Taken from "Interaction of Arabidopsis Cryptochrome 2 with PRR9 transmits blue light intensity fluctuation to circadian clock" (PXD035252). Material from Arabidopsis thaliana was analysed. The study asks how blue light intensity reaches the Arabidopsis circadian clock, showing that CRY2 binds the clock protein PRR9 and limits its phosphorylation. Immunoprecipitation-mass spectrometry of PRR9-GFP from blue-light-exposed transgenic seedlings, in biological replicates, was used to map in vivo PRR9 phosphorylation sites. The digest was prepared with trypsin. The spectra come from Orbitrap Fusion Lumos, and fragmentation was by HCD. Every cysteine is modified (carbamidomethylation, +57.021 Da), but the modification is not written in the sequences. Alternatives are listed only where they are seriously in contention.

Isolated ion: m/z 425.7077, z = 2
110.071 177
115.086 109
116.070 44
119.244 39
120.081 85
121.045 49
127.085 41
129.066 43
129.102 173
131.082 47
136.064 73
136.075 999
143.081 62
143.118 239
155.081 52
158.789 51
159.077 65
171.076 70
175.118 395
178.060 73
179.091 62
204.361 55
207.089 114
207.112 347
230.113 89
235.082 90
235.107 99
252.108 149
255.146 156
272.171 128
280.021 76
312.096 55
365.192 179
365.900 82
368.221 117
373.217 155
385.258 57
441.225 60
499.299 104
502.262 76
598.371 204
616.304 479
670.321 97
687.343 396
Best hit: YANETPR (99%)
Formula: C36H55N11O13
Theoretical neutral mass: 849.3981 Da
Explained intensity: 53%
Cleavages seen: 6 of 6
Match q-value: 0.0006
Measured neutral mass: 849.401 Da
Peak annotations:
| m/z | ion |
|---|---|
| 175.118 | y1 |
| 272.171 | y2 |
| 373.217 | y3 |
| 502.262 | y4 |
| 616.304 | y5 |
| 687.343 | y6 |
| 235.107 | b2 |
| 255.146 | y2-NH3 |
| 670.321 | y6-NH3 |
| 207.112 | a2 |
| 136.075 | imm(Y) |